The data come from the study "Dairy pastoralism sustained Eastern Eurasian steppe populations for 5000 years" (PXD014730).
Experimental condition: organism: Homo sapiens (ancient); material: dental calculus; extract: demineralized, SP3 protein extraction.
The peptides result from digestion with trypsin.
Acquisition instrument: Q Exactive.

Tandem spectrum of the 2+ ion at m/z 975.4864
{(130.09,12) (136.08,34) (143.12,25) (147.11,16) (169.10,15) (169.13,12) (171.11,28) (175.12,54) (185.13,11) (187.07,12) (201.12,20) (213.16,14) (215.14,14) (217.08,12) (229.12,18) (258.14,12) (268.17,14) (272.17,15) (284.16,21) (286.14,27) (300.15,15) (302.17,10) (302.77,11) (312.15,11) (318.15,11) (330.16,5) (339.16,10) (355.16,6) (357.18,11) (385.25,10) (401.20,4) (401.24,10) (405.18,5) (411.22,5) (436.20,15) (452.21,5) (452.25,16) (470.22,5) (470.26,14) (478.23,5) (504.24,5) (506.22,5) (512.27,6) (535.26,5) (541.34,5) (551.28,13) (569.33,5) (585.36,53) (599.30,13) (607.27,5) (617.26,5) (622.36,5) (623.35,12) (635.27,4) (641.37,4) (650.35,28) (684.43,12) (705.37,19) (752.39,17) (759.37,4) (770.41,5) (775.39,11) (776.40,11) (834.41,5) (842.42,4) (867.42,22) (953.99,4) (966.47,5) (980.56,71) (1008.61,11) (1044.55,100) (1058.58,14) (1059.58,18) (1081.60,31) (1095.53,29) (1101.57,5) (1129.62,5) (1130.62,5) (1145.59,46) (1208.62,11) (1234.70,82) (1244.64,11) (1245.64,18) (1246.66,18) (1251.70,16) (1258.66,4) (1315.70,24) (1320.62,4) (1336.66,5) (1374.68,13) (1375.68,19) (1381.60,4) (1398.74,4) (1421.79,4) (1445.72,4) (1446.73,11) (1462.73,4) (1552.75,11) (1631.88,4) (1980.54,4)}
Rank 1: AVETSM[+15.9949]GLTPLEGLVM[+15.9949]GGR - 0.99
Monoisotopic mass: 1948.9598 Da; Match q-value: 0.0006; Order taken from the database: A1-V2, P10-L11, G13-L14, M16-G18
Assigned peaks: 143.12 a2, 171.11 b2, 175.12 y1, 300.15 b3, 312.15 int(VET-H2O), 318.15 int(M[+15.9949]GL), 330.16 int(VET), 401.20 b4, 405.18 int(SM[+15.9949]GL), 436.20 y4, 470.22 b5-H2O, 535.26 y5, 607.27 a6, 617.26 b6-H2O, 635.27 b6, 641.37 y7-CH4SO, 705.37 y7, 770.41 y8-CH4SO, 775.39 y15(2+), 834.41 y8, 842.42 b9-CH4SO, 966.47 precursor-H2O(2+), 1044.55 y10, 1081.60 y11-CH4SO, 1145.59 y11, 1251.70 y13-CH4SO, 1258.66 y12, 1315.70 y13, 1398.74 y14-CH4SO, 1445.72 y14-NH3, 1462.73 y14